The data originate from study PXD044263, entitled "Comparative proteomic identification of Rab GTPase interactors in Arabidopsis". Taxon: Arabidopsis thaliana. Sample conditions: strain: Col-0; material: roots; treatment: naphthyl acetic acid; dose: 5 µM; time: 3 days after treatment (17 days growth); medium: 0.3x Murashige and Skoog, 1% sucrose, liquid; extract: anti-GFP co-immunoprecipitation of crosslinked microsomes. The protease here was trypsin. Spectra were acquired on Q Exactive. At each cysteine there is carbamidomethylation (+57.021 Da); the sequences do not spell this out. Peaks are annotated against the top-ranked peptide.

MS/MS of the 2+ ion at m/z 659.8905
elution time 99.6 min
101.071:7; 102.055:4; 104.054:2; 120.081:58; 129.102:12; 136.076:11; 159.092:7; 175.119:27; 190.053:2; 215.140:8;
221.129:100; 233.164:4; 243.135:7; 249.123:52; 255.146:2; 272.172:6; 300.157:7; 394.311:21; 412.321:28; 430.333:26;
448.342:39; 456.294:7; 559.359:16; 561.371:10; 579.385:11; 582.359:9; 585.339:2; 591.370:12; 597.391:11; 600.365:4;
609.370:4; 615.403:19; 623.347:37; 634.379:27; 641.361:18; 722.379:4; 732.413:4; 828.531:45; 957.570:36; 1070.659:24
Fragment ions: 175.119 y1 +R | 559.359 y5 | 828.531 y8 +GLV | 957.570 y9 +E | 1070.659 y10 +L | 609.370 y11^2+ +F | 249.123 b2 +TF | 600.365 y11-H2O^2+ | 221.129 a2 | 215.140 int(LE-CO) | 243.135 int(LE) | 300.157 int(LEG) | 102.055 imm E | 120.081 imm F
First choice: TFLEGLVSILAR
Confidence in the match: confident, 99%
Calculated mass: 1317.7656 Da; Share of listed intensity explained: 54%; Backbone bonds with an ion: 6 of 11; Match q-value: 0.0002; Neutral mass: 1317.766 Da; Stretches of unproven order: G5-V7, S8-A11